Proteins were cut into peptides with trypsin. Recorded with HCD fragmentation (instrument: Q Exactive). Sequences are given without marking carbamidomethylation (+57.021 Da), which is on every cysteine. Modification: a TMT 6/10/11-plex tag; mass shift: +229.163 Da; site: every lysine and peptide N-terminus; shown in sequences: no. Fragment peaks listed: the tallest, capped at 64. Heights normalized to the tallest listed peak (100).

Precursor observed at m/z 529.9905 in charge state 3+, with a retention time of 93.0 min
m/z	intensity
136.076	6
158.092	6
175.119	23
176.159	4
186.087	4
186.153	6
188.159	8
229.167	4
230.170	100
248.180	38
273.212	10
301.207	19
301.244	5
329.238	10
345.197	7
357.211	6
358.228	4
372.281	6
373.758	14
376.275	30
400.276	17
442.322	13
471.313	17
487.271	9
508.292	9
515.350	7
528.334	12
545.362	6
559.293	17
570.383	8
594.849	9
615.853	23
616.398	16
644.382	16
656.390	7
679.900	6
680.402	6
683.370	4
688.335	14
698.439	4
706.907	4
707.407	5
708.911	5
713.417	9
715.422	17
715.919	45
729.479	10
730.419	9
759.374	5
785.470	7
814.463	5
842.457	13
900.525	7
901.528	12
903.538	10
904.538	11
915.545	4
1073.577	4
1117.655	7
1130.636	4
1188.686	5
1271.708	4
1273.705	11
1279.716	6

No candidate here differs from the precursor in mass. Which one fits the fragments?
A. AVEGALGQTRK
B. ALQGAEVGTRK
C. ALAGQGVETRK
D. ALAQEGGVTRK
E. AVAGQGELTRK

Choose E, AVAGQGELTRK.

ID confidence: high
Labelled peaks:
| m/z | ion |
|---|---|
| 230.170 | tag ion |
| 273.212 | a1 |
| 301.207 | b1 |
| 372.281 | a2 |
| 373.758 | y4^2 |
| 376.275 | y1 |
| 400.276 | b2 |
| 471.313 | b3 |
| 515.350 | y2-NH3 |
| 528.334 | b4 |
| 594.849 | y9^2 |
| 616.398 | y3-NH3 |
| 644.382 | y10^2 |
| 656.390 | b5 |
| 713.417 | b6 |
| 729.479 | y4-NH3 |
| 814.463 | a7 |
| 842.457 | b7 |
| 915.545 | y6-NH3 |
| 1117.655 | y8 |
| 1188.686 | y9 |
Likely co-fragmented peptide: VIQQSVR (2+), giving y1 175.119, b2 442.322, b3 570.383, b4 698.439, y6 730.419, b5 785.470